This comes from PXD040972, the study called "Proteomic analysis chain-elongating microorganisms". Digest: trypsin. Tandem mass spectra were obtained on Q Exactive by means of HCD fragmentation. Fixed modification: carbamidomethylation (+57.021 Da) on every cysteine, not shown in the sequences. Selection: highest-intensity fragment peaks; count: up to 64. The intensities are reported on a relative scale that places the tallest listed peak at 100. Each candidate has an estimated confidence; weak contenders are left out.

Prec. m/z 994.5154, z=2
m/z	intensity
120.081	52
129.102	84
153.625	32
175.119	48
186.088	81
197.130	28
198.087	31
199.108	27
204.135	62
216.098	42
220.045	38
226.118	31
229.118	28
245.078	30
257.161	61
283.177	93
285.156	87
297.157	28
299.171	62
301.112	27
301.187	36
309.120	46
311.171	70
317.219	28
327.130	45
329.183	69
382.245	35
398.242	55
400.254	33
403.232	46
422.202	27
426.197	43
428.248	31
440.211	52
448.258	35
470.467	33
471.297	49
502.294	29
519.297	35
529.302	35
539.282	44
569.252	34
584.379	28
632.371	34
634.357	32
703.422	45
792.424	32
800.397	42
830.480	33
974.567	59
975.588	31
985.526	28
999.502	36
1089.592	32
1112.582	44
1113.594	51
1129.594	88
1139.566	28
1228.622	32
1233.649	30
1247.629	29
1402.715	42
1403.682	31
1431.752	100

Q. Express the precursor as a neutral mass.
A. The expression (m/z − 1.00728) × 2 evaluates to 1987.016 Da.

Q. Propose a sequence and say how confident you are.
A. GGTIVEPTSGN(deam)TGIALAMIGK
Est. probability: 0.98

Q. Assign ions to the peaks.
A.
m/z 204.14: y2
m/z 317.22: y3
m/z 448.26: y4
m/z 519.30: y5
m/z 632.37: y6
m/z 703.42: y7
m/z 974.57: y10
m/z 1089.59: y11
m/z 1233.65: y13
m/z 1431.75: y15
m/z 216.10: b3
m/z 329.18: b4
m/z 428.25: b5
m/z 129.10: y1-H2O
m/z 1129.59: y12-NH3
m/z 198.09: b3-H2O
m/z 311.17: b4-H2O
m/z 539.28: b6-H2O
m/z 301.19: a4
m/z 400.25: a5
m/z 985.53: precursor-H2O++

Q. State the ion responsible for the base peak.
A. What appears at m/z 1431.752 is y15, namely the last 15 residues (PTSGNTGIALAMIGK), charge 1+.

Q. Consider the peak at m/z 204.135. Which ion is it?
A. mz=204.135; ion=y2; description=the last 2 residues (GK), charge 1+